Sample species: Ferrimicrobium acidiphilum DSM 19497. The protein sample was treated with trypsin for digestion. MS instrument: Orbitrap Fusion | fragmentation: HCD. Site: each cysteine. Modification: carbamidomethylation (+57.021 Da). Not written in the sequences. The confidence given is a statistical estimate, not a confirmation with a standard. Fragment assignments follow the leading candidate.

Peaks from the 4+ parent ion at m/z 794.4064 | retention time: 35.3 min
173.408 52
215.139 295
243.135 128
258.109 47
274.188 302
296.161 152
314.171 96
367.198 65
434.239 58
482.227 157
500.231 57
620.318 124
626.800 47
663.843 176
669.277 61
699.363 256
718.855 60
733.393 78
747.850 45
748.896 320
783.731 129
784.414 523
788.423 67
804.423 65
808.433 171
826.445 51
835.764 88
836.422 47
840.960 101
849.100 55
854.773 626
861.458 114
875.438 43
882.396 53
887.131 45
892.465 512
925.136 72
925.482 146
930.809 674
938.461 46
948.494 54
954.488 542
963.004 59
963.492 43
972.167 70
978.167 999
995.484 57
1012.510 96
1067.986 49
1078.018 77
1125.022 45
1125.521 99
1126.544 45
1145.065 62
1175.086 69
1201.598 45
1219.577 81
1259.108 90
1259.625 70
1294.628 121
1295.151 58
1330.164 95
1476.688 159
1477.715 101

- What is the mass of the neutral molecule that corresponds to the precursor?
  The value is 3173.596 Da, the product of (m/z − 1.00728) and 4.

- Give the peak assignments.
  978.167 (y28+++), 930.809 (y26+++), 854.773 (y24+++), 954.488 (y27+++), 784.414 (y15++), 892.465 (y25+++), 748.896 (y14++), 274.188 (y2), 215.139 (a2), 699.363 (y13++), 663.843 (y12++), 808.433 (b8-H2O), 1476.688 (b14-H2O), 482.227 (b5-H2O), 296.161 (b3-H2O), 925.482 (y8), 783.731 (y22+++), 243.135 (b2), 840.960 (y16++), 1012.510 (y9), 314.171 (b3), 835.764 (y23+++), 1175.086 (y22++), 788.423 (y7), 367.198 (b4-H2O), 669.277 (internal PPTEDE), 963.004 (y18++), 995.484 (y9-NH3), 500.231 (b5), 826.445 (b8), 258.109 (internal AAD), 747.850 (b14++)

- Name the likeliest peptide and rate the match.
  ELAADLGRPPTEDEIAVASNLSHSQLADVR
Confidence: 99%

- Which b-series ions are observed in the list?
  b2, b3, b5, b8 and b14.

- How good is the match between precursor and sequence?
  The m/z should be 794.4061 in theory, so the error is +0.4 ppm.